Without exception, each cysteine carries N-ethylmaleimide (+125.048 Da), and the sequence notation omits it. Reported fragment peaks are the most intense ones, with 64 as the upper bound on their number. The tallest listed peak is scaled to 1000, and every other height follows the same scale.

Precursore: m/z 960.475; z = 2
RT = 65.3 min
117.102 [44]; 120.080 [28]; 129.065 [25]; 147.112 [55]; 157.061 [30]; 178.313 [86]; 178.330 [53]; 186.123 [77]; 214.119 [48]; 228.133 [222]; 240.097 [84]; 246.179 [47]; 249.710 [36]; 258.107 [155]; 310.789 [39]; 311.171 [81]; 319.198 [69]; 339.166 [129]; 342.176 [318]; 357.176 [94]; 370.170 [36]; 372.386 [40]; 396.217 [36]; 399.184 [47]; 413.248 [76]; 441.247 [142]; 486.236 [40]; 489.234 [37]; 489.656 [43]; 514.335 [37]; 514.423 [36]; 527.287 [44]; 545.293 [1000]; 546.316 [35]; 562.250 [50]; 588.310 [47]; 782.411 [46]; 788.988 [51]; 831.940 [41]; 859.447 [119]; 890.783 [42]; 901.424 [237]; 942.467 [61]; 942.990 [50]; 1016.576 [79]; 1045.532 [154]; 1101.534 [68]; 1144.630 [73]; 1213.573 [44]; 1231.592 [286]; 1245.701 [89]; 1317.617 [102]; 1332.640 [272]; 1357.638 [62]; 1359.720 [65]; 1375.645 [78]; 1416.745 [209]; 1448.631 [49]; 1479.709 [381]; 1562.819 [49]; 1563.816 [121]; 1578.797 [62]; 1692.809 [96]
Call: VQNVFTGEWNTVPETAK (99%)
Modifications: none
Monoisotopic mass: 1918.9425 Da
Bonds covered: 10 of 16
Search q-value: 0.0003
Measured neutral mass: 1918.935 Da
Residues whose order the peaks leave open: V1-Q2, G7-E8, N10-V12, P13-E14, T15-A16
Peak assignments: 147.112 (y1) | 319.198 (y3) | 545.293 (y5) | 859.447 (y8) | 1045.532 (y9) | 1231.592 (y11) | 1332.640 (y12) | 1479.709 (y13) | 1578.797 (y14) | 1692.809 (y15) | 228.133 (b2) | 342.176 (b3) | 441.247 (b4) | 588.310 (b5) | 1375.645 (b12) | 527.287 (y5-H2O) | 1213.573 (y11-H2O) | 1357.638 (b12-H2O) | 413.248 (a4) | 186.123 (NV-CO internal) | 214.119 (NV internal) | 399.184 (PETA internal) | 120.080 (imm. F)

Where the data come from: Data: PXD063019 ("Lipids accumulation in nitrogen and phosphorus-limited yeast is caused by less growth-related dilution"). The study covers Yarrowia lipolytica and Rhodotorula toruloides. Sample details: strain: IFO0880; material: cells; method: label-free data-dependent acquisition, Orbitrap Fusion Lumos. The digest was prepared with trypsin. Frag. method: HCD.